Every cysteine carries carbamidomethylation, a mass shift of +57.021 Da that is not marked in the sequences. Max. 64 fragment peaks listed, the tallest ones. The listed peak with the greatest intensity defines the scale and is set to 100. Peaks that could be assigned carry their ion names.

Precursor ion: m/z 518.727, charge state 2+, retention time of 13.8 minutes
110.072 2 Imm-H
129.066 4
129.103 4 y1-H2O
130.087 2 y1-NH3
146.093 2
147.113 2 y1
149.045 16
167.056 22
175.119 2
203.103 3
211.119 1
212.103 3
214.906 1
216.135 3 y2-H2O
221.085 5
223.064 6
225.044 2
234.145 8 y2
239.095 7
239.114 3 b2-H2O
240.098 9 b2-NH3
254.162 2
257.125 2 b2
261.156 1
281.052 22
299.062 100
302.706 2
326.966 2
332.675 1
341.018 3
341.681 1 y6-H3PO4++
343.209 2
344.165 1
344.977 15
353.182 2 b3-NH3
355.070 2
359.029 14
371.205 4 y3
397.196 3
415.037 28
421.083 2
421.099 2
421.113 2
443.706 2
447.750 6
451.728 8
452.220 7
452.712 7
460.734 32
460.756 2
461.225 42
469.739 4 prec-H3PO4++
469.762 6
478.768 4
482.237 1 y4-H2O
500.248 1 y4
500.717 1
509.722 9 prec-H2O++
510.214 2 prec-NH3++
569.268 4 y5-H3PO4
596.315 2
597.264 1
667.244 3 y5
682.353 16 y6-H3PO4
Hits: {"QQLS(ph)EHSK": 0.99}
PTMs: phosphorylation on S4
Formula: C39H66N13O18P
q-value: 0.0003
Protein: Tight junction protein 2 (TJP2, Q9UDY2)
Location: 1168-1175
Species: Homo sapiens
Order not shown by the fragments: none

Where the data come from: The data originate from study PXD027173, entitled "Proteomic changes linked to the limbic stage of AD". Organism of origin: Homo sapiens. Recorded for this sample: material: brain tissue, hippocampal formation; clinical group: Alzheimer's disease (Braak stage III-IV); extract: Fe(III)-IMAC phosphopeptide enrichment. Proteins were cut into peptides with trypsin. Mass spectrometer: Q Exactive HF. Fragmentation method: HCD.